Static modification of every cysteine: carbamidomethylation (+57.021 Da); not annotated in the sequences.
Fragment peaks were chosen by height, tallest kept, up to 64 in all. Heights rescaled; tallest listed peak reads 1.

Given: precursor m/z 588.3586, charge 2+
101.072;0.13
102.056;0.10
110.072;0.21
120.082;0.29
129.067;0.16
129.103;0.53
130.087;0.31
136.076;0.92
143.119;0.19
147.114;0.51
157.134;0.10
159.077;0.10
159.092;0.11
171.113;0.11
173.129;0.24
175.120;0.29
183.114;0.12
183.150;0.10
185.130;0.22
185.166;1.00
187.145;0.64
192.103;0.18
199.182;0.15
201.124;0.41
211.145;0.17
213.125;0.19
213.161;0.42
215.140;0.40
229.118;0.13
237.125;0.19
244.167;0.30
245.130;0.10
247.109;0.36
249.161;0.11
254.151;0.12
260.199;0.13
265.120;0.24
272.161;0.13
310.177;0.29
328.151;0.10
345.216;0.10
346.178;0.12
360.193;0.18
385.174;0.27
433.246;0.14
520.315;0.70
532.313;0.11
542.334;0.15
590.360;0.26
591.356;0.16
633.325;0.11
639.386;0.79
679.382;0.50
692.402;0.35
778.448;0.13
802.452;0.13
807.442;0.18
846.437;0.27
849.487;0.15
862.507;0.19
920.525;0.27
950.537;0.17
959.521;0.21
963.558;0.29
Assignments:
185.166,a2
136.076,immonium Y
520.315,y4
129.103,y1-H2O
147.114,y1
213.161,b2
692.402,y6
130.087,y1-NH3
310.177,y2
963.558,y9
862.507,y8
591.356,y5
272.161,int LTG
254.151,int LTG-H2O
Leading candidate: VLTGITAPLYK, 99%
Precursor mass error: +5.5 ppm; Share of listed intensity explained: 36%; From protein: 3-isopropylmalate dehydratase (LEU1, A0A1D8PRP8); Taxon: Candida albicans

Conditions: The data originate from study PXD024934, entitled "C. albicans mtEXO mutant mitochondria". The sample was prepared from Candida albicans. The sample: material: isolated mitochondria; extract: FASP trypsin digest. The proteins underwent trypsin digestion. MS2 spectra: HCD, acquired on LTQ Orbitrap Elite.